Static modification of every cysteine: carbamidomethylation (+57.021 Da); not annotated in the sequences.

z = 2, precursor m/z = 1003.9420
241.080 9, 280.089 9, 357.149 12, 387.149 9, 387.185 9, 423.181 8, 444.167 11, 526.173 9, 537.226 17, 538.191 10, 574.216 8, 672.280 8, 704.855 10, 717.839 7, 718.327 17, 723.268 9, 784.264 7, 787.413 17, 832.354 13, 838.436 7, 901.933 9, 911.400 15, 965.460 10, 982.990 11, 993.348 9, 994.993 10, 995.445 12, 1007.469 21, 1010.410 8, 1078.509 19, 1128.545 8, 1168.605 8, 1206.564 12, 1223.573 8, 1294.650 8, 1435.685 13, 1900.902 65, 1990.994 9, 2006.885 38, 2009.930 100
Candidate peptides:
#1 GEEQEPMQAEELVMDSGK - 90%
Chemical formula: C81H131N21O34S2; Theoretical neutral mass: 2005.8609 Da; Protein match: DPY30 domain-containing protein 1 (Dydc1, Q9D9T0); Protein positions: 124-141; Organism: Mus musculus; Order not fixed by the main ion series: G1-Q4, P6-M7, E10-V13, M14-K18
Peak annotations: 444.167 = b4; 537.226 = y5; 717.839 = y13(2+); 1007.469 = y9; 1078.509 = y10; 1206.564 = y11

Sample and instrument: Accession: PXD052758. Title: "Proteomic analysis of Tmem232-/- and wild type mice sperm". The specimen is from Mus musculus. Enzymatic digestion was performed using trypsin. Mass spectrometer: timsTOF Pro. Note that fragments of known charge are reported as if singly charged.